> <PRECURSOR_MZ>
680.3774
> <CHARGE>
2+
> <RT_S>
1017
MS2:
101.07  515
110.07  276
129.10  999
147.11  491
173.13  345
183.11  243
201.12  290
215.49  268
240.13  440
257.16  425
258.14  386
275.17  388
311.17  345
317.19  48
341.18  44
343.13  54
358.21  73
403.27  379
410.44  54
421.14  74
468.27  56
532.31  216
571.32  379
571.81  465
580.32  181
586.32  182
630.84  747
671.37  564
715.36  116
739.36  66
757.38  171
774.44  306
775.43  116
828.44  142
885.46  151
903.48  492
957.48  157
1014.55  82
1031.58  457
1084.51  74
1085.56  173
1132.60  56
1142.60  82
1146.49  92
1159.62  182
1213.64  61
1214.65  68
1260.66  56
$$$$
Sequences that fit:
1) VTQKEELEKQK [0.99]
Mods: none
Molecular formula: C58H102N16O21
Calculated monoisotopic mass: 1358.7405 Da
Backbone bonds with an ion: 10 of 10
From protein: Transcription factor MafG (Mafg, O54790)
Position in protein: 73-83
Neutral mass: 1358.740 Da
Residues whose order the peaks leave open: none
Fragment ions:
  101.07 immonium Q
  129.10 y1-H2O
  147.11 y1
  173.13 a2
  183.11 b2-H2O
  201.12 b2
  257.16 y2-H2O
  258.14 y2-NH3
  275.17 y2
  311.17 b3-H2O
  358.21 int(TQK)
  403.27 y3
  532.31 y4
  571.32 y9-H2O++
  571.81 y9-NH3++
  580.32 y9++
  586.32 b5
  630.84 y10++
  671.37 precursor-H2O++
  715.36 b6
  774.44 y6
  828.44 b7
  885.46 y7-H2O
  903.48 y7
  957.48 b8
  1014.55 y8-NH3
  1031.58 y8
  1142.60 y9-NH3
  1159.62 y9
  1213.64 b10
  1214.65 b10 isotope
  1260.66 y10

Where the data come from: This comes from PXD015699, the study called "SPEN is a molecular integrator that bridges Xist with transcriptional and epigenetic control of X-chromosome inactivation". Species sampled: Mus musculus. Sample details: material: nuclear extract; extract: GFP-trap immunoprecipitate. Peptides were generated by digestion with trypsin. Fragment spectra were generated by HCD and measured on Q Exactive HF-X.